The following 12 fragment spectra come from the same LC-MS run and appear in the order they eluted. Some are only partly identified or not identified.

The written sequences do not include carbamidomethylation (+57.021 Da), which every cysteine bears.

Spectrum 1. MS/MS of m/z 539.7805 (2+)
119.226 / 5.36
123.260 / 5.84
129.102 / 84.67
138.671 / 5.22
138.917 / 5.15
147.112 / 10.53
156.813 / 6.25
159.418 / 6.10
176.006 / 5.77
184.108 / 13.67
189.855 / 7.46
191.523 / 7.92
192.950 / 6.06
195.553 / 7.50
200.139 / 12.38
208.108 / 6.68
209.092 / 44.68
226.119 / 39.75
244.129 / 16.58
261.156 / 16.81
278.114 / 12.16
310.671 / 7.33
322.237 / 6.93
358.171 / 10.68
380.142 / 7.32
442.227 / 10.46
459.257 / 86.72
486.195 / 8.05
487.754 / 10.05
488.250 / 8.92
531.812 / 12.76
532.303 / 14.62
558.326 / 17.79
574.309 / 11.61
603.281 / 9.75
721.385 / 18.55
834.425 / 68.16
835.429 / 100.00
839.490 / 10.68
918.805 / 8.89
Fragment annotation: 129.102 (y1-H2O); 147.112 (y1); 226.119 (b2-H2O); 244.129 (b2); 261.156 (y2); 278.114 (internal NY); 358.171 (b3); 442.227 (y4-NH3); 459.257 (y4); 558.326 (y5); 603.281 (b5-NH3); 721.385 (y6); 835.429 (y7)
Best match: DKNYVPTNK [99%]
Theoretical neutral mass: 1077.5455 Da
Species: Flavobacterium johnsoniae

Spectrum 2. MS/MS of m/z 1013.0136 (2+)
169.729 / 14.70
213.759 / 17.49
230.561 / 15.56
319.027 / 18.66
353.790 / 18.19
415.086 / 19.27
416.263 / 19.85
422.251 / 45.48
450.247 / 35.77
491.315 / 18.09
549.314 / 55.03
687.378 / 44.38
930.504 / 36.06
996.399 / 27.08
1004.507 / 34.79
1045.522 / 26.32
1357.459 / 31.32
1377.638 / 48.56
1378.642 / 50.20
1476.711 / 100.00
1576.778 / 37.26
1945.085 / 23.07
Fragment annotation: 416.263 (y3); 422.251 (a5); 450.247 (b5); 549.314 (b6); 687.378 (y6); 930.504 (y8); 1004.507 (parent-NH3++); 1045.522 (y9); 1377.638 (y12); 1378.642 (y12 isotope); 1476.711 (y13)
Best match: LGAAHVVNSMDKDAAEQIR [90%]
Theoretical neutral mass: 2024.0109 Da
Species: Flavobacterium johnsoniae

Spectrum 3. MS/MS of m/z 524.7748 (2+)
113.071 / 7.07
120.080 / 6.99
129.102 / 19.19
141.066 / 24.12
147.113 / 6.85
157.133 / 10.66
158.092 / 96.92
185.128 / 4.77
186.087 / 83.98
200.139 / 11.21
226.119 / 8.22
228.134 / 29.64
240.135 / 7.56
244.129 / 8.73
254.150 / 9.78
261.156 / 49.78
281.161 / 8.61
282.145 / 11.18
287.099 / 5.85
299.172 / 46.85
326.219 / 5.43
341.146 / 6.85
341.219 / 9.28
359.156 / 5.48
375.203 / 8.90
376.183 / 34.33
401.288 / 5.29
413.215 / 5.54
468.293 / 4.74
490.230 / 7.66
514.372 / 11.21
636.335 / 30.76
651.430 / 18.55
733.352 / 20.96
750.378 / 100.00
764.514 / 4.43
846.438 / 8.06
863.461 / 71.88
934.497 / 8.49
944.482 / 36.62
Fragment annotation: 120.080 (F immonium); 129.102 (y1-H2O); 147.113 (y1); 157.133 (internal AI-CO); 158.092 (a2); 185.128 (internal AI); 186.087 (b2); 200.139 (internal IN-CO); 228.134 (internal IN); 244.129 (y2-NH3); 261.156 (y2); 281.161 (b3-H2O); 282.145 (b3-NH3); 299.172 (b3); 341.219 (internal INL); 359.156 (y3-NH3); 375.203 (internal NLF); 376.183 (y3); 413.215 (b4); 490.230 (internal NLFD); 636.335 (y5); 733.352 (y6-NH3); 750.378 (y6); 846.438 (y7-NH3); 863.461 (y7); 934.497 (y8)
Best match: NAINLFDNK [99%]
Theoretical neutral mass: 1047.5349 Da
Species: Flavobacterium johnsoniae

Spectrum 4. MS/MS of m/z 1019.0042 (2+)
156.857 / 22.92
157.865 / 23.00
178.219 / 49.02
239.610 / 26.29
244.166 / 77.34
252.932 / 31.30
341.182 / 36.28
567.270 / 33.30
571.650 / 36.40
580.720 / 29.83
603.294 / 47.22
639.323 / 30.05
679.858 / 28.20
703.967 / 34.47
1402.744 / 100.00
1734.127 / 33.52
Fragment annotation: 244.166 (y2); 341.182 (y3-NH3); 603.294 (y5); 1402.744 (y12)
Best match: KEEM[+15.9949]TPLIVDYVMNNPK [60%]

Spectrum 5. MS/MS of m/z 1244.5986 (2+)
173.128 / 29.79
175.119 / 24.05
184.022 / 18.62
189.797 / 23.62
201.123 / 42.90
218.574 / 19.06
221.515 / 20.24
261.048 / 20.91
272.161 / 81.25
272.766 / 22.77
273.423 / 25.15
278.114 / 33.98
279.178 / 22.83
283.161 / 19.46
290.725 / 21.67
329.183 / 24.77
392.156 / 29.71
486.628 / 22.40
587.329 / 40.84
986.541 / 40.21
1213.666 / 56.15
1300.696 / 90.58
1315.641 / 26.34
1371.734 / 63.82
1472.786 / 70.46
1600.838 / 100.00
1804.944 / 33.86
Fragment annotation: 173.128 (internal LS-CO); 175.119 (y1); 201.123 (internal LS); 272.161 (internal LSA); 278.114 (b2); 329.183 (internal GLSA); 392.156 (b3); 587.329 (y5); 986.541 (y9); 1213.666 (y12); 1300.696 (y13); 1371.734 (y14); 1472.786 (y15); 1600.838 (y17); 1804.944 (y19)
Best match: YNNYEGFGATASGGLSAQIANNIR [90%]
Theoretical neutral mass: 2487.1779 Da
Species: Flavobacterium johnsoniae

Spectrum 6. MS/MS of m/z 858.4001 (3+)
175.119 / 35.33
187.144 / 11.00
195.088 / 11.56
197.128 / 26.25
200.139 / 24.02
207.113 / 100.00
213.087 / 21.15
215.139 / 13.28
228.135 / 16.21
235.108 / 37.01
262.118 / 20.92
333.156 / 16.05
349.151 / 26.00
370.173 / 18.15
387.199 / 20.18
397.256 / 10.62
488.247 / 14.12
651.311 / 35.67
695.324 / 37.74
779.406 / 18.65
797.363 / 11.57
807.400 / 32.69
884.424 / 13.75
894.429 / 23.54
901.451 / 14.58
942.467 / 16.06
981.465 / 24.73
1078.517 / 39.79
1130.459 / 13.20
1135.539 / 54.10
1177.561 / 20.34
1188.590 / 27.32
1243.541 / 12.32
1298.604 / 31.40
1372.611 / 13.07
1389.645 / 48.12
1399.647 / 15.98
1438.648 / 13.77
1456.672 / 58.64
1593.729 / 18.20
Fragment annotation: 175.119 (y1); 195.088 (internal HG); 200.139 (internal NI-CO); 207.113 (a2); 213.087 (internal PD); 228.135 (internal NI); 235.108 (b2); 262.118 (internal FN); 333.156 (internal NFA); 349.151 (b3); 370.173 (y3-NH3); 387.199 (y3); 488.247 (y4); 651.311 (y5); 797.363 (y15++); 807.400 (y7); 894.429 (y8); 981.465 (y9); 1078.517 (y10); 1135.539 (y11); 1298.604 (y12); 1399.647 (y13); 1438.648 (b12); 1456.672 (y14); 1593.729 (y15)
Best match: SFNINFAWHGTYGPSSGVYTPDR [99%]
Theoretical neutral mass: 2572.1771 Da
Species: Flavobacterium johnsoniae

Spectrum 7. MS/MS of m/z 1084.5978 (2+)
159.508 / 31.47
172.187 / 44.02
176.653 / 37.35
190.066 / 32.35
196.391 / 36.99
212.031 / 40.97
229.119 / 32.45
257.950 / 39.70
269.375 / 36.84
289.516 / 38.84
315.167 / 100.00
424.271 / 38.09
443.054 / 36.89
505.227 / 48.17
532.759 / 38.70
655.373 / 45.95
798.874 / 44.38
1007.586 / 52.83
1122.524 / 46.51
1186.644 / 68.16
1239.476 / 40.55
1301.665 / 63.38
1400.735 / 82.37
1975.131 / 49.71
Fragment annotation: 315.167 (b4); 505.227 (y4); 655.373 (b7); 1186.644 (y10); 1301.665 (y11); 1400.735 (y12)
Best match: GTGVVQLLVDKNVNILNEDK [90%]
Theoretical neutral mass: 2167.1848 Da
Species: Flavobacterium johnsoniae

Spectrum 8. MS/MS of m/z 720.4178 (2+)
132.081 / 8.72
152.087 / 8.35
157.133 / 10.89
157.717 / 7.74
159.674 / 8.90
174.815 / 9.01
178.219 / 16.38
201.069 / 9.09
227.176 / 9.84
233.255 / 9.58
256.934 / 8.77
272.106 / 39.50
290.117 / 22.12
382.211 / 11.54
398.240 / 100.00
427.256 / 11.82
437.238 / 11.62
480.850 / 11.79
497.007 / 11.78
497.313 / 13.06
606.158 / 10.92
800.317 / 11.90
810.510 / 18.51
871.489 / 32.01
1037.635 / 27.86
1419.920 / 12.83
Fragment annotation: 201.069 (b2-H2O); 227.176 (internal LL); 272.106 (b3-H2O); 290.117 (b3); 398.240 (y4); 497.313 (y5); 810.510 (y8); 1037.635 (y11)
Best match: MSAIGAVSLLVPGPK [90%]
Theoretical neutral mass: 1438.8218 Da
Species: Flavobacterium johnsoniae

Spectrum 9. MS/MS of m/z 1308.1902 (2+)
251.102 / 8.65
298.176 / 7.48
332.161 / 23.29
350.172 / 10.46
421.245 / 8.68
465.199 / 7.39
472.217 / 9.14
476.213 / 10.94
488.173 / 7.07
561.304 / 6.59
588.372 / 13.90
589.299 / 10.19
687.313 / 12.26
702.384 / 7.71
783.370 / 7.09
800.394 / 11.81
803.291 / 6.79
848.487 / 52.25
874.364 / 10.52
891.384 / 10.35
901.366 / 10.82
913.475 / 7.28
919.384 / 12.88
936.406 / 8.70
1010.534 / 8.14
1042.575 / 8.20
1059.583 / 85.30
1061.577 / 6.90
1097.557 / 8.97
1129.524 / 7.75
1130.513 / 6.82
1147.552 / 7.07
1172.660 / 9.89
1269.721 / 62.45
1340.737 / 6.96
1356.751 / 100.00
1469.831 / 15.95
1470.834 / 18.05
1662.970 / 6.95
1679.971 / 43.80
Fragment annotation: 251.102 (internal SY); 298.176 (internal ISP); 332.161 (b3-H2O); 350.172 (b3); 465.199 (internal SYVD); 472.217 (internal PNPY); 476.213 (internal NPYT); 588.372 (y5); 589.299 (internal PYTNI); 687.313 (internal PNPYTN); 702.384 (internal PYTNII); 848.487 (y7); 919.384 (b9-NH3); 936.406 (b9); 1059.583 (y9); 1129.524 (b11-NH3); 1172.660 (y10); 1269.721 (y11); 1356.751 (y12); 1469.831 (y13); 1470.834 (y13 isotope); 1679.971 (y15)
Best match: VSYVDSNGNPLISPLPNPYTNIIK [90%]
Theoretical neutral mass: 2614.3643 Da
Species: Flavobacterium johnsoniae

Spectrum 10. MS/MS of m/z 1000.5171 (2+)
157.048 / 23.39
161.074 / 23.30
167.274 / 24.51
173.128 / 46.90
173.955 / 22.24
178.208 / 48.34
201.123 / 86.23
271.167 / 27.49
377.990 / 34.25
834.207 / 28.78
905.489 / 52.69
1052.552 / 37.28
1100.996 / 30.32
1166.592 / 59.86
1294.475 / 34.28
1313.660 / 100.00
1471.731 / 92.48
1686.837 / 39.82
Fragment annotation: 173.128 (a2); 201.123 (b2); 905.489 (y8); 1052.552 (y9); 1166.592 (y10); 1313.660 (y11); 1471.731 (y13); 1686.837 (y15)
Best match: SILTNGTFNFNLMTTVAR [90%]
Theoretical neutral mass: 1999.0197 Da
Species: Flavobacterium johnsoniae

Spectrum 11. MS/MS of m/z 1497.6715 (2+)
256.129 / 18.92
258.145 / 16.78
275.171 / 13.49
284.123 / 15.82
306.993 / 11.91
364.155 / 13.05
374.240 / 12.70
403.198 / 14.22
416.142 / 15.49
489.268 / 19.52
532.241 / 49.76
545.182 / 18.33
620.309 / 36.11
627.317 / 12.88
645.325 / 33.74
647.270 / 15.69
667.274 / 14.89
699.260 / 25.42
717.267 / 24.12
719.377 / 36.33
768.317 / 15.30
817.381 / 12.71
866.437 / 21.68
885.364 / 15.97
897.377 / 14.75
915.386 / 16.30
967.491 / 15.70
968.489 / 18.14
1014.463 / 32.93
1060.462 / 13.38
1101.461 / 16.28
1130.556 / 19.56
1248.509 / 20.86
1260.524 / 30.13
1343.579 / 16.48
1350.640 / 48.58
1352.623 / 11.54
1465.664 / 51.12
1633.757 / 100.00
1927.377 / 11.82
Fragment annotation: 256.129 (internal PAS); 258.145 (y2-NH3); 275.171 (y2); 284.123 (b3-H2O); 374.240 (y3); 403.198 (internal PASF); 416.142 (internal GDQD); 489.268 (y4); 532.241 (internal PASFE); 620.309 (y5); 645.325 (internal PASFEI); 667.274 (internal PADGYY); 699.260 (b7-H2O); 717.267 (b7); 719.377 (y6); 817.381 (y14++); 866.437 (y7); 885.364 (b9); 967.491 (y8); 968.489 (y8 isotope); 1130.556 (y9); 1248.509 (b12); 1343.579 (b13-H2O); 1350.640 (y11); 1465.664 (y12); 1633.757 (y14)
Best match: ATEGDQDPASFEIPADGYYTFVMDVQK [99%]
Theoretical neutral mass: 2993.3277 Da
Species: Flavobacterium johnsoniae

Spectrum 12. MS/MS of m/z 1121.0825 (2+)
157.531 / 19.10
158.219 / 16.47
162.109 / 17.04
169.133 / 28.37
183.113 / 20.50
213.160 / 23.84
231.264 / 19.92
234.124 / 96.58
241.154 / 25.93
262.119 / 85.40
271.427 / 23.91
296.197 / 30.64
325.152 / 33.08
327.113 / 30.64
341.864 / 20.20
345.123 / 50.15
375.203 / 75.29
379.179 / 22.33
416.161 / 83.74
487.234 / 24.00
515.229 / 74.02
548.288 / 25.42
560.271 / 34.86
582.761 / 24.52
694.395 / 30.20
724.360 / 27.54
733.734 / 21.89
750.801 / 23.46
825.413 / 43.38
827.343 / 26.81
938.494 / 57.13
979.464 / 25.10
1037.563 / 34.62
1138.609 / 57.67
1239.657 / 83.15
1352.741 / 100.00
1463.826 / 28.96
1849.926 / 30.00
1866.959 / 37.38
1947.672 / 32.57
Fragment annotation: 213.160 (internal VI); 234.124 (a2); 262.119 (b2); 327.113 (internal PSC-H2O); 345.123 (internal PSC); 375.203 (b3); 416.161 (internal PSCA); 515.229 (internal PSCAV); 724.360 (y6); 825.413 (y7); 938.494 (y8); 1037.563 (y9); 1138.609 (y10); 1239.657 (y11); 1352.741 (y12); 1849.926 (y17-NH3); 1866.959 (y17)
Best match: NFLPSCAVITTVLTNNTFTK [90%]
Theoretical neutral mass: 2240.1511 Da
Species: Flavobacterium johnsoniae

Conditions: The sample analysed here came from Flavobacterium johnsoniae UW101. Recorded for this sample: strain: UW101; extract: SDS-PAGE gel bands, trypsin digest. Cleavage enzyme: trypsin. What were the spectra measured on? Orbitrap Fusion Lumos.